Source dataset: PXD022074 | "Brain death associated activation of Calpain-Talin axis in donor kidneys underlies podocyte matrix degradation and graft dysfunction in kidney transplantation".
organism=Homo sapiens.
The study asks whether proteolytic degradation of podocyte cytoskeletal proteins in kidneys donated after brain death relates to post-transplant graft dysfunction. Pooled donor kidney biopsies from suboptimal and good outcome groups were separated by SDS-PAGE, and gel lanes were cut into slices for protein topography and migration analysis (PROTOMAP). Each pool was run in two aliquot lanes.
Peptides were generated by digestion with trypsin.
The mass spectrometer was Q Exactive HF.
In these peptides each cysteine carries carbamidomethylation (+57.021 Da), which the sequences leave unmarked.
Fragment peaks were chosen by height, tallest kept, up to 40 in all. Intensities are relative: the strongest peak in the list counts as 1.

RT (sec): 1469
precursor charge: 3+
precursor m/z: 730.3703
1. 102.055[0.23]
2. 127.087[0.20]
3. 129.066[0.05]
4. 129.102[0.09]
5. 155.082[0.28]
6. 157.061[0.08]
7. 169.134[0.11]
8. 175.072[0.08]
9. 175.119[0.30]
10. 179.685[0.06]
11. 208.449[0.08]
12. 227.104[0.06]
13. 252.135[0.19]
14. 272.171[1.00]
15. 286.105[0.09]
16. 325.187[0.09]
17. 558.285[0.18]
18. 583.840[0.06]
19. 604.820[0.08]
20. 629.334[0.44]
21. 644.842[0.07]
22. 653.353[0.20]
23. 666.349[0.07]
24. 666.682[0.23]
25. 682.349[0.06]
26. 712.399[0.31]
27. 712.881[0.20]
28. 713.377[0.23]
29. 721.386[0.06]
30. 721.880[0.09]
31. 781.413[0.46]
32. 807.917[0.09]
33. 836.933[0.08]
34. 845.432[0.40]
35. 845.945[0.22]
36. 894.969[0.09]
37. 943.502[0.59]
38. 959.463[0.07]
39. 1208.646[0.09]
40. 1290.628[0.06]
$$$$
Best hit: SSEPVQHEESIRKPSPEPR
Confidence in the match: secure
Modifications: none; Monoisotopic mass: 2188.0873 Da; Precursor error: +0.8 ppm; Share of listed intensity explained: 62%; Backbone bonds with an ion: 10 of 18; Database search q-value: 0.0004; Taxon: Homo sapiens; Order not fixed by the main ion series: S10-K13, P14-E17
Fragment annotation:
| m/z | ion |
|---|---|
| 102.055 | E immonium |
| 157.061 | b2-H2O+ |
| 175.072 | b2+ |
| 175.119 | y1+ |
| 227.104 | int EP |
| 272.171 | y2+ |
| 286.105 | b3-H2O+ |
| 325.187 | int PVQ |
| 583.840 | y10++ |
| 629.334 | y16+++ |
| 682.349 | y6+ |
| 712.881 | y12++ |
| 713.377 | y12++ M+1 |
| 781.413 | y13++ |
| 836.933 | y14-NH3++ |
| 845.432 | y14++ |
| 894.969 | y15++ |
| 943.502 | y16++ |
| 959.463 | b17++ |